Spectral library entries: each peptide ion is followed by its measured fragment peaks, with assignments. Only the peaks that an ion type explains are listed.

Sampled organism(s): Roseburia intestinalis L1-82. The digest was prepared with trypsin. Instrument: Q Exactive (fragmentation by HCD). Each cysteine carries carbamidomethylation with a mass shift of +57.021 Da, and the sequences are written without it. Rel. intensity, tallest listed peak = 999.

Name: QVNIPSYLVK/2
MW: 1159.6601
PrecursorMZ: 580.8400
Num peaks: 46
84.045 209 Imm-Q-NH3
84.081 255 Imm-K-NH3
86.097 999 Imm-L/I
87.056 208 Imm-N
101.071 186 a1+
129.102 373 y1-H2O+
130.086 176 y1-NH3+
136.076 277 Imm-Y
147.113 326 y1+
157.097 31 int(PS-CO)
167.081 35 int(PS-H2O)
185.092 78 int(PS)
200.139 917 a2+
210.124 162 b2-H2O+
211.107 318 b2-NH3+
214.118 46 int(VN)
228.134 224 b2+
228.170 33 y2-H2O+
246.181 167 y2+
249.159 19 int(YL-CO)
251.102 21 int(SY)
277.154 39 int(YL)
324.166 225 b3-H2O+
325.150 658 b3-NH3+
330.145 131 int(PSY-H2O)
342.177 150 b3+
348.155 276 int(PSY)
353.710 50 y6++
359.265 86 y3+
364.186 24 int(SYL)
437.250 144 b4-H2O+
438.234 28 b4-NH3+
461.239 353 int(IPSY)
522.328 63 y4+
560.308 144 int(PSYLV)
571.831 168 precursor-H2O++
609.360 64 y5+
621.334 33 b6-H2O+
688.404 22 y6-H2O+
706.412 952 y6+
784.398 105 b7-H2O+
819.496 58 y7+
897.482 84 b8-H2O+
933.539 217 y8+
996.549 25 b9-H2O+
1032.609 21 y9+
Reliability: confident

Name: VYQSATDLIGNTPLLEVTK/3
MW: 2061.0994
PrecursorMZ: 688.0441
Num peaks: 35
147.113 186 y1+
235.144 838 a2+
248.161 244 y2+
263.139 296 b2+
270.108 78 int(ATD-H2O)
273.119 108 int(GNT)
285.156 67 int(IGN)
288.119 103 int(ATD)
312.155 71 int(TDL-H2O)
324.228 184 int(PLL)
330.166 147 int(TDL)
342.202 117 int(DLI)
347.228 193 y3+
375.151 103 int(SATD)
386.203 76 int(IGNT)
391.197 235 b3+
400.250 225 y7++
441.768 79 y8-H2O++
453.271 348 int(PLLE)
460.224 268 b4-H2O+
476.273 235 y4+
552.342 151 int(PLLEV)
589.356 206 y5+
702.440 105 y6+
747.331 83 b7-H2O+
765.340 201 b7+
799.492 999 y7+
860.412 71 b8-H2O+
878.424 110 b8+
900.540 108 y8+
1014.581 155 y9+
1053.594 248 y10-H2O+
1071.604 375 y10+
1166.678 75 y11-H2O+
1167.672 120 y11-NH3+
Reliability: confident

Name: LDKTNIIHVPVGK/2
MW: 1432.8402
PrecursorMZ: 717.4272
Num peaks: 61
101.108 27 Imm-K
110.071 199 Imm-H
129.102 999 y1-H2O+
130.086 106 y1-NH3+
147.113 217 y1+
169.133 162 int(VP-CO)
186.123 94 y2-H2O+
187.108 26 y2-NH3+
197.128 101 int(VP)
199.180 166 int(II-CO)
200.139 53 int(NI-CO)
201.123 68 a2+
204.134 554 y2+
209.140 21 int(HV-CO)
216.097 40 int(TN)
227.175 57 int(II)
228.134 13 int(NI)
229.118 51 b2+
237.134 59 int(HV)
244.129 124 int(DK)
251.150 42 int(IH)
254.149 53 int(PVG)
303.202 96 y3+
329.182 71 int(TNI)
339.202 39 b3-H2O+
350.218 64 int(IHV)
357.213 49 b3+
364.234 35 int(IIH)
382.244 87 y4-H2O+
400.255 969 y4+
440.252 49 b4-H2O+
457.276 12 int(KTNI)
458.260 78 b4+
463.302 13 int(IIHV)
468.270 58 b8++
478.278 50 int(NIIH)
499.324 136 y5+
517.802 26 b9++
539.326 13 y10++
554.293 27 b5-H2O+
572.303 57 b5+
594.368 13 y11-H2O++
594.860 29 y11-NH3++
603.372 118 y11++
636.382 110 y6+
657.389 29 a6+
660.883 47 y12++
685.387 77 b6+
708.421 33 precursor-H2O++
708.917 62 precursor-NH3++
749.465 127 y7+
798.472 55 b7+
862.547 30 y8+
907.533 26 a8+
935.531 92 b8+
976.590 64 y9+
1006.605 63 a9+
1017.581 24 b9-NH3+
1034.598 225 b9+
1077.641 102 y10+
1230.710 24 b11+
Reliability: confident

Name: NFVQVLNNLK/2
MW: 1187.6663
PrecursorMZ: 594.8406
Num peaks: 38
84.045 172 Imm-Q-NH3
84.081 198 Imm-K-NH3
86.097 718 Imm-L/I
87.056 69 a1+
101.071 108 Imm-Q
120.081 717 Imm-F
129.102 233 y1-H2O+
130.086 98 y1-NH3+
147.113 173 y1+
185.165 26 int(VL-CO)
200.139 49 int(VQ-CO)
213.160 17 int(VL)
219.149 70 int(FV-CO)
228.134 210 int(VQ)
229.093 54 int(NN)
234.123 999 a2+
245.092 51 b2-NH3+
247.144 24 int(FV)
260.197 47 y2+
262.118 435 b2+
327.202 62 int(VQV)
341.218 18 int(QVL)
342.177 97 int(LNN)
344.160 53 b3-NH3+
357.213 35 y3-NH3+
361.186 239 b3+
374.239 85 y3+
441.245 26 int(VLNN)
455.260 30 int(QVLN)
471.257 52 y4-NH3+
488.282 155 y4+
584.340 24 y5-NH3+
601.366 194 y5+
700.434 197 y6+
811.466 149 y7-NH3+
828.493 183 y7+
910.536 24 y8-NH3+
927.561 193 y8+
Reliability: confident

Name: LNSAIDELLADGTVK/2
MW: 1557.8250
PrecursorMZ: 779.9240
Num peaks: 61
129.102 210 y1-H2O+
130.086 102 y1-NH3+
131.081 43 int(SA-CO)
147.113 195 y1+
157.133 69 int(AI-CO)
159.076 95 int(SA)
173.128 40 int(TV-CO)
174.088 56 int(NS-CO)
183.113 332 int(TV-H2O)
184.072 43 int(NS-H2O)
185.128 60 int(AI)
199.180 39 int(LL-CO)
200.139 155 a2+
201.123 72 int(TV)
202.082 231 int(NS)
211.108 285 b2-NH3+
215.139 59 int(EL-CO)
227.175 42 int(LL)
228.134 808 b2+
229.118 99 int(ID)
243.134 47 int(EL)
245.077 134 int(DE)
246.181 114 y2+
254.150 102 int(SAI-H2O)
255.109 123 int(NSA-H2O)
256.092 68 int(DGT-H2O)
272.160 85 int(SAI)
273.119 274 int(NSA)
274.103 46 int(DGT)
297.155 497 b3-H2O+
298.140 115 b3-NH3+
300.155 55 int(AID)
315.166 411 b3+
347.229 72 y3+
358.160 227 int(IDE)
358.209 85 a4+
368.193 406 b4-H2O+
369.177 235 b4-NH3+
386.203 333 b4+
386.239 105 y4-H2O+
387.185 64 int(SAID)
404.250 620 y4+
429.199 44 int(AIDE)
471.245 117 int(IDEL)
471.293 39 a5+
499.286 55 b5+
519.277 312 y5+
590.314 583 y6+
685.390 43 y7-H2O+
703.398 432 y7+
726.333 48 b7-NH3+
816.481 360 y8+
839.416 38 b8-NH3+
927.513 65 y9-H2O+
945.525 288 y9+
1042.542 91 y10-H2O+
1060.552 999 y10+
1155.625 44 y11-H2O+
1173.636 561 y11+
1244.674 207 y12+
1331.705 331 y13+
Reliability: confident

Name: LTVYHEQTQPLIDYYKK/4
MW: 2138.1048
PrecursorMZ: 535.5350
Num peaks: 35
187.144 737 a2+
197.128 147 b2-H2O+
215.139 466 b2+
257.197 116 y2-H2O+
275.207 563 y2+
296.197 106 b3-H2O+
301.170 83 y4++
324.227 73 int(PLI)
377.156 67 int(HEQ-H2O)
392.181 262 int(IDY)
395.167 66 int(HEQ)
400.198 144 int(VYH)
415.226 65 y6++
430.172 146 int(YHE)
438.271 300 y3+
439.252 179 int(PLID)
442.161 118 int(DYY)
477.738 138 b8-H2O++
501.245 75 int(TVYH)
520.294 316 y8++
529.240 70 int(VYHE)
541.766 144 b9-H2O++
550.771 115 b9++
555.245 112 int(IDYY)
558.231 130 int(YHEQ)
601.334 490 y4+
716.360 848 y5+
765.381 78 int(PLIDYY)
829.445 999 y6+
871.432 124 b7+
942.526 287 y7+
954.468 122 b8-H2O+
972.474 98 b8+
1039.582 825 y8+
1100.536 125 b9+
Reliability: confident